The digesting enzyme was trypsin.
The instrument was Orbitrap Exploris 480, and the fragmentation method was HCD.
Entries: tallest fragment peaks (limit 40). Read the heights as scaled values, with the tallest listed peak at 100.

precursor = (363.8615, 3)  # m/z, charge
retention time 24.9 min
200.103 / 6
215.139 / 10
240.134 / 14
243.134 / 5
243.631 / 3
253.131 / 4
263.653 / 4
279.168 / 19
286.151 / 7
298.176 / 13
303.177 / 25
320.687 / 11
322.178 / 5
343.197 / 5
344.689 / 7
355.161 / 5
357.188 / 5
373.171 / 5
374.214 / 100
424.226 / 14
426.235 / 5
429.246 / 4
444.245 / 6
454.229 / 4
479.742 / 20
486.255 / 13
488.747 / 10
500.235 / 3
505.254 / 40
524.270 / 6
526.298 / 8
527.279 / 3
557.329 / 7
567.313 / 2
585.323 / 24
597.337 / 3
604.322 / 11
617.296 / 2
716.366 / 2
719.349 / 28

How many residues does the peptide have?
9 amino acid residues.

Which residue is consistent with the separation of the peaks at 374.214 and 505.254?
The gap amounts to 131.040; the matching residue is methionine (M) at residue mass 131.040.

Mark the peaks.
303.18  y2
374.21  y3
505.25  y4
253.13  y4^2+
604.32  y5
719.35  y6
424.23  y7^2+
488.75  y8^2+
243.13  b2
486.26  b4
243.63  b4^2+
585.32  b5
716.37  b6
286.15  y2-NH3
357.19  y3-NH3
479.74  y8-H2O^2+
567.31  b5-H2O
215.14  a2
557.33  a5
200.10  int(AQ)
343.20  int(KDV)
355.16  int(EKD-H2O)
373.17  int(EKD)

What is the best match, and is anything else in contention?
LEKDVMAQR [near certain, 99%]

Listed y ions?
y2, y3, y4, y5, y6, y7 and y8.

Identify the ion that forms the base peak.
The peak at m/z 374.214 belongs to y3, i.e. the last 3 residues (AQR), charge 1+.